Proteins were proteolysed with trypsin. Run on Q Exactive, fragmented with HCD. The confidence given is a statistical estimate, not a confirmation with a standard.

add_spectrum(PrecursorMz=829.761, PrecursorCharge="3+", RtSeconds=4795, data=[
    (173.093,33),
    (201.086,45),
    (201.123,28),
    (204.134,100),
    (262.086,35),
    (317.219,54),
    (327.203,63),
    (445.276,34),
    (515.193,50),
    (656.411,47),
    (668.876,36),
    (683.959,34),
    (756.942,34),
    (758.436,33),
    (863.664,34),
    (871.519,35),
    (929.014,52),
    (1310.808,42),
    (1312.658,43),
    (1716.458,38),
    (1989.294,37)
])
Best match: EAANM(+15.99)VDLDSDPTKLLDVVQIGK - 0.90
Calculated mass: 2486.2574 Da | Explained intensity: 61% | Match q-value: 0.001 | Measured neutral mass: 2486.261 Da | Stretches of unproven order: E1-A2, A3-D9, S10-D11, P12-L15, D17-V19, G22-K23
Fragment assignments:
173.093 → a2
201.086 → b2
204.134 → y2
262.086 → internal NM(+15.99)
317.219 → y3
327.203 → internal PTK
445.276 → y4
515.193 → b5-H2O
756.942 → y14++
758.436 → y7
871.519 → y8
1310.808 → y12